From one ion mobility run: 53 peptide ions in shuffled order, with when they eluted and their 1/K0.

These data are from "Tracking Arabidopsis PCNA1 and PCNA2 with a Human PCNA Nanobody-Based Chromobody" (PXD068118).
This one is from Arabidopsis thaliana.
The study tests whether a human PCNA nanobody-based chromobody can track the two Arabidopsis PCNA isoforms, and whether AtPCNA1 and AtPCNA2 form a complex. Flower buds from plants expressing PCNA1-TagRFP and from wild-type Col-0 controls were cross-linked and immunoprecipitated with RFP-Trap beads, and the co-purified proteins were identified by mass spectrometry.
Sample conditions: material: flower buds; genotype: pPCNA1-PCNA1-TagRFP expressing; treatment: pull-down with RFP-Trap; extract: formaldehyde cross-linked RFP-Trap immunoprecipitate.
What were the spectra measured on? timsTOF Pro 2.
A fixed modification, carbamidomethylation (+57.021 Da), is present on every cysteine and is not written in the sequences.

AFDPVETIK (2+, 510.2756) RT 37.5 min; 1/K0 = 0.833
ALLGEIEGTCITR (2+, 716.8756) RT 50.4 min; 1/K0 = 1.001
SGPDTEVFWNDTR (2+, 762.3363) RT 42.3 min; 1/K0 = 0.986
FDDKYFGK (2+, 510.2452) RT 21.4 min; 1/K0 = 0.857
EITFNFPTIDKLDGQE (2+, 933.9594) RT 70.8 min; 1/K0 = 1.135
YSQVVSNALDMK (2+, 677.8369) RT 36.5 min; 1/K0 = 0.971
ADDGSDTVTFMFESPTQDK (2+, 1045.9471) RT 56.3 min; 1/K0 = 1.199
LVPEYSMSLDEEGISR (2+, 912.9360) RT 49.4 min; 1/K0 = 1.114
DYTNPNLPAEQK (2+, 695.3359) RT 19.3 min; 1/K0 = 0.955
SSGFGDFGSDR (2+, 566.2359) RT 25.6 min; 1/K0 = 0.873
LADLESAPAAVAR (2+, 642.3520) RT 32.6 min; 1/K0 = 0.935
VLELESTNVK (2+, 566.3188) RT 28.2 min; 1/K0 = 0.907
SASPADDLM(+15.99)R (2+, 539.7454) RT 15.3 min; 1/K0 = 0.824
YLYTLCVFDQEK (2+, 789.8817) RT 62.4 min; 1/K0 = 1.063
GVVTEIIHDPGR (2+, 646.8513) RT 32.7 min; 1/K0 = 0.972
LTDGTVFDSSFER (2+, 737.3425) RT 43.1 min; 1/K0 = 1.003
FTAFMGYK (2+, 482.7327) RT 39.5 min; 1/K0 = 0.809
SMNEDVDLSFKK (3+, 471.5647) RT 29.8 min; 1/K0 = 0.779
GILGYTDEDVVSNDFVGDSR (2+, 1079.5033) RT 59.9 min; 1/K0 = 1.184
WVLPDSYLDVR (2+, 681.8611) RT 66.7 min; 1/K0 = 0.958
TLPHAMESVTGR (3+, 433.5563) RT 22.7 min; 1/K0 = 0.758
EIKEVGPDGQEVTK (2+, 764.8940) RT 14.5 min; 1/K0 = 1.016
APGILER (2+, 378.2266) RT 20.5 min; 1/K0 = 0.763
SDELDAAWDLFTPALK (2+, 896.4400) RT 77.1 min; 1/K0 = 1.103
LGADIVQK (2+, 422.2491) RT 19.3 min; 1/K0 = 0.772
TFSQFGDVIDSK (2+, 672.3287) RT 44.9 min; 1/K0 = 0.979
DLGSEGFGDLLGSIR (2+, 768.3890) RT 72.7 min; 1/K0 = 1.027
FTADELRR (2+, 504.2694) RT 16.5 min; 1/K0 = 0.852
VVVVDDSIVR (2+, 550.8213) RT 35.0 min; 1/K0 = 0.878
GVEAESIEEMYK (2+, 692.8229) RT 36.7 min; 1/K0 = 0.978
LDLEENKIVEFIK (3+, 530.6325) RT 62.7 min; 1/K0 = 0.854
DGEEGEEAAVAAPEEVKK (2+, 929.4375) RT 18.1 min; 1/K0 = 1.130
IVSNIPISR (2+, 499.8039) RT 27.6 min; 1/K0 = 0.828
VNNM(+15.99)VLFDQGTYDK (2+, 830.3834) RT 34.6 min; 1/K0 = 1.064
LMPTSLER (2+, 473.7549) RT 25.8 min; 1/K0 = 0.826
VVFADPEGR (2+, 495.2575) RT 23.9 min; 1/K0 = 0.837
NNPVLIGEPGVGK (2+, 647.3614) RT 34.5 min; 1/K0 = 0.942
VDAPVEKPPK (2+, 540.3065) RT 13.0 min; 1/K0 = 0.874
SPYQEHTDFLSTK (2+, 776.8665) RT 25.5 min; 1/K0 = 1.046
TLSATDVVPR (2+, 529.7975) RT 30.0 min; 1/K0 = 0.853
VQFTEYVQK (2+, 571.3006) RT 29.0 min; 1/K0 = 0.888
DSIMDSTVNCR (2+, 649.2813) RT 22.0 min; 1/K0 = 0.929
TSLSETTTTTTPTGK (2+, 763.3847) RT 15.0 min; 1/K0 = 1.011
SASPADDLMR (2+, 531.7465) RT 24.4 min; 1/K0 = 0.819
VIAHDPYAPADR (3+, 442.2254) RT 15.6 min; 1/K0 = 0.754
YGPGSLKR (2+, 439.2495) RT 12.9 min; 1/K0 = 0.795
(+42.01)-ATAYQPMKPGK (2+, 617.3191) RT 19.4 min; 1/K0 = 0.910
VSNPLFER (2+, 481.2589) RT 32.6 min; 1/K0 = 0.827
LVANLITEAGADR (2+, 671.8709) RT 44.4 min; 1/K0 = 0.969
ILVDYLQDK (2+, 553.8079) RT 43.1 min; 1/K0 = 0.893
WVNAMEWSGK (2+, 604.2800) RT 42.7 min; 1/K0 = 0.879
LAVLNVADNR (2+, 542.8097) RT 35.5 min; 1/K0 = 0.869
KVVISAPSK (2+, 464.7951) RT 14.2 min; 1/K0 = 0.837